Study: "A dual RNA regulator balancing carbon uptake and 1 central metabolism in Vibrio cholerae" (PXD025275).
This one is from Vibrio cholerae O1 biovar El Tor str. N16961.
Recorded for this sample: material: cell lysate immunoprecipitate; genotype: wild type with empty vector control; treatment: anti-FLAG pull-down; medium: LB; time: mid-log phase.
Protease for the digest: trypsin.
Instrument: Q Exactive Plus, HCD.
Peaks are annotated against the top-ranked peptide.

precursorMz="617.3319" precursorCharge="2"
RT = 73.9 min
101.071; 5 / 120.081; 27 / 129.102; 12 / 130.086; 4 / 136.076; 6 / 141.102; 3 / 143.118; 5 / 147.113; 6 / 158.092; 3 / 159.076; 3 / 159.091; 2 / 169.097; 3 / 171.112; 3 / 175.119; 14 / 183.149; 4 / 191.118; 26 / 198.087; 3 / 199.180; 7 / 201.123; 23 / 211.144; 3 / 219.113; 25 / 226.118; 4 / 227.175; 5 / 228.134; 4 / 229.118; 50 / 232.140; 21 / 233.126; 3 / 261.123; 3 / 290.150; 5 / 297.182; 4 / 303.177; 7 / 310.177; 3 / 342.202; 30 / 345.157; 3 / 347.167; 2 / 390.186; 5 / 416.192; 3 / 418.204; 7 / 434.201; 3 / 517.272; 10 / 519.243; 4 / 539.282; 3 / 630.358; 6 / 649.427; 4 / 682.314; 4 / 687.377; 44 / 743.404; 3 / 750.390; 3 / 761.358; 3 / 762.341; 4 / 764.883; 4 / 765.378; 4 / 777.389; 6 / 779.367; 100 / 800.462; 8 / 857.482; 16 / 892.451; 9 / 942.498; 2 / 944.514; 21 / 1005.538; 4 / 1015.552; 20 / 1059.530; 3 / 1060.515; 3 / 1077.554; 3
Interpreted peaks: 175.12 [y1 +R], 232.14 [y2 +G], 347.17 [y3 +D], 418.20 [y4 +A], 517.27 [y5 +V], 630.36 [y6 +L], 687.38 [y7 +G], 800.46 [y8 +I], 857.48 [y9 +G], 944.51 [y10 +S], 1015.55 [y11 +A], 219.11 [b2 +AF], 290.15 [b3 +A], 434.20 [b5 +SG], 158.09 [y1-NH3], 416.19 [b5-H2O], 191.12 [a2], 143.12 [internal GI-CO], 159.08 [internal AS], 171.11 [internal GI], 228.13 [internal GIG], 120.08 [F immonium]
Proposed sequence: AFASGIGLVADGR
Probability correct: 99%
Theoretical neutral mass: 1232.6513 Da
Precursor error: -1.7 ppm
Matched intensity: 43%
Bonds covered: 11 of 12
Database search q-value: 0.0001
Taxon: Vibrio cholerae
Residues the ladder does not order: A1-F2